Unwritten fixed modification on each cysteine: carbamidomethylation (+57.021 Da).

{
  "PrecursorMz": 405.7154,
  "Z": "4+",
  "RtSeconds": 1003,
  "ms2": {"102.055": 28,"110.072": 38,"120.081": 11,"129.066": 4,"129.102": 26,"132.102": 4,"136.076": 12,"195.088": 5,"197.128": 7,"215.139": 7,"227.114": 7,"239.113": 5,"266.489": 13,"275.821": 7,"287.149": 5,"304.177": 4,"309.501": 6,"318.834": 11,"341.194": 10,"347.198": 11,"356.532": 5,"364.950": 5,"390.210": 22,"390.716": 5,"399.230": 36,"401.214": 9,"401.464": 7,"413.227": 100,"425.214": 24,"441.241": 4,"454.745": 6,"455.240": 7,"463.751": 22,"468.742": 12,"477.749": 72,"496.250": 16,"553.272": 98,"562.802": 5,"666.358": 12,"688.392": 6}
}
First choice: FRKAQGHELGASRY
Match confidence: secure, 99%
Mods: none
Theoretical neutral mass: 1618.8328 Da
Precursor mass error: -0.2 ppm
Bond coverage: 7 of 13
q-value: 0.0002
Protein: Choline dehydrogenase, mitochondrial (CHDH, Q8NE62)
Protein positions: 167-180
Organism: Homo sapiens
Precursor neutral mass: 1618.832 Da
Interpreted peaks:
mz,ion
425.21,y3
496.25,y4
553.27,y5
666.36,y6
304.18,b2
688.39,b6
413.23,b7^2
275.82,b7^3
477.75,b8^2
318.83,b8^3
356.53,b9^3
562.80,b10^2
287.15,b2-NH3
468.74,b8-H2O^2
401.21,prec-H2O^4
129.07,int(GA)
195.09,int(GH)
102.06,imm. E
110.07,imm. H
120.08,imm. F
136.08,imm. Y
401.46,prec-H2O^4 isotope

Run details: The sample under study is from Homo sapiens. Sample conditions: material: prefrontal cortex, sarkosyl-insoluble filament extract; clinical group: FTLD-TDP type C; extract: sarkosyl-insoluble, chymotrypsin digest; fraction: 3. Cleavage enzyme: chymotrypsin. The mass spectrometer used was Q Exactive Plus, with HCD as the fragmentation method.